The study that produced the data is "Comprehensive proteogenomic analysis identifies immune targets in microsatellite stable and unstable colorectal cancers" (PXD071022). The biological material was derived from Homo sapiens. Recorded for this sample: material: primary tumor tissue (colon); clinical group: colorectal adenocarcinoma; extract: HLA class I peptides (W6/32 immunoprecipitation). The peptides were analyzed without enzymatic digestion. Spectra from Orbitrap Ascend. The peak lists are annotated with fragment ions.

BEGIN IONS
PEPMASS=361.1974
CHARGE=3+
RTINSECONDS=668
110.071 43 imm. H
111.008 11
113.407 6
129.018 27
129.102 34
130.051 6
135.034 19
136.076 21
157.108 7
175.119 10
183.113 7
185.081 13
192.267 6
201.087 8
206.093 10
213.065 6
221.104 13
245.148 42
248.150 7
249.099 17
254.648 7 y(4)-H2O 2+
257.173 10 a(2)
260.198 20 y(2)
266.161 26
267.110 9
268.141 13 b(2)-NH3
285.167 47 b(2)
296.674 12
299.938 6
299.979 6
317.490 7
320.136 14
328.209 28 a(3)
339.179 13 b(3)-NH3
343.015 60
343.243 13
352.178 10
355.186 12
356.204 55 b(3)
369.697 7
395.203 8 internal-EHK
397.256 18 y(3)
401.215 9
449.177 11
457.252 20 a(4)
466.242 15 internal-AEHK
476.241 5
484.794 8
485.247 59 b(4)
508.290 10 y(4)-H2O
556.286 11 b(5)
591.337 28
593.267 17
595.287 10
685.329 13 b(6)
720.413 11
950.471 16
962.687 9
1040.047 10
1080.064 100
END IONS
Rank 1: RQAEAEHKI
Confidence: very high
Chemical formula: C45H76N16O15
Calculated monoisotopic mass: 1080.5676 Da
Precursor error: +2.6 ppm
Share of listed intensity explained: 36%
Source protein: Catechol O-methyltransferase domain-containing protein 1 (COMTD1, Q86VU5)
Residues: 148-156
Species: Homo sapiens
Measured neutral mass: 1080.570 Da
Stretches of unproven order: R1-Q2, K8-I9